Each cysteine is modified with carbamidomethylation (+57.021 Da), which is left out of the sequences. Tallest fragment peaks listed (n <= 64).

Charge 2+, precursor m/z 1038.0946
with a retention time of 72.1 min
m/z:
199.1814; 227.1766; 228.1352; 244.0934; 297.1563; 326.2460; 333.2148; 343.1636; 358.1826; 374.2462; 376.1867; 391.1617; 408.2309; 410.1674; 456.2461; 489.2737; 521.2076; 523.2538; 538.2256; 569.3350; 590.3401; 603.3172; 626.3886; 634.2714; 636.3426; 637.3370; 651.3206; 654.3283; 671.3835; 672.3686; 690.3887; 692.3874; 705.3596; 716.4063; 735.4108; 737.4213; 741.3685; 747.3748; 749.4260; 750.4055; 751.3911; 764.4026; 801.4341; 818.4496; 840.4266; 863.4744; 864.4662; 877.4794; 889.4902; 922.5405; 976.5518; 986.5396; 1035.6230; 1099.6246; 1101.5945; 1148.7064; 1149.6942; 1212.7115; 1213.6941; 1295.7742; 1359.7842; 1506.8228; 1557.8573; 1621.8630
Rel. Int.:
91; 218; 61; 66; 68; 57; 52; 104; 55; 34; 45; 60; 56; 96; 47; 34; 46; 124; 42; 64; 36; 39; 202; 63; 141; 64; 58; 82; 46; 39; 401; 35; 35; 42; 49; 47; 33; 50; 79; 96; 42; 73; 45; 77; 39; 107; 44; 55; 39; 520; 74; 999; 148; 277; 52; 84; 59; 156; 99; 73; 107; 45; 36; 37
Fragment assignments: y3 +SVK (333.2148), y6 +PM(ox)I (690.3887), y7 +Q (818.4496), y8 +A (889.4902), y9 +P (986.5396), y10 +L (1099.6246), y11 +L (1212.7115), y12 +F (1359.7842), y14 +DF (1621.8630), b2 +LL (227.1766), b3 +V (326.2460), b5 +QD (569.3350), b6 +F (716.4063), b7 +F (863.4744), b8 +L (976.5518), y6-CH4SO (626.3886), y6-H2O (672.3686), y7-NH3 (801.4341), y9-CH4SO (922.5405), y10-CH4SO (1035.6230), y11-CH4SO (1148.7064), y12-CH4SO (1295.7742), y12-H2O^2+ (671.3835), a2 (199.1814), internal VQ (228.1352), internal QD (244.0934), internal PAQ (297.1563), internal VQD (343.1636), internal PM(ox)I (358.1826), internal FLL (374.2462), internal QDF (391.1617), internal FFL (408.2309), internal LVQD (456.2461), internal PAQPM(ox)I (654.3283)
Proposed sequence: LLVQDFFLLPAQPM(ox)ISVK
Certainty: near certain
Mods: oxidation on M14; Calculated mass: 2074.1537 Da; Source protein: Kynurenine 3-monooxygenase (KMO, O15229); Precursor neutral mass: 2074.175 Da

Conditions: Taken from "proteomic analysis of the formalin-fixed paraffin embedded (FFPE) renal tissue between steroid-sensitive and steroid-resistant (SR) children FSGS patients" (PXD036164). Source organism: Homo sapiens. FFPE sections deparaffinized (xylene, ethanol series), lysed/reduced/alkylated at 99°C, trypsin digested, C18 desalted; EASY-nLC 1200 C18 75 min gradient on Q Exactive HF-X, DDA, HCD. The enzyme used for digestion was trypsin. Fragmented using HCD.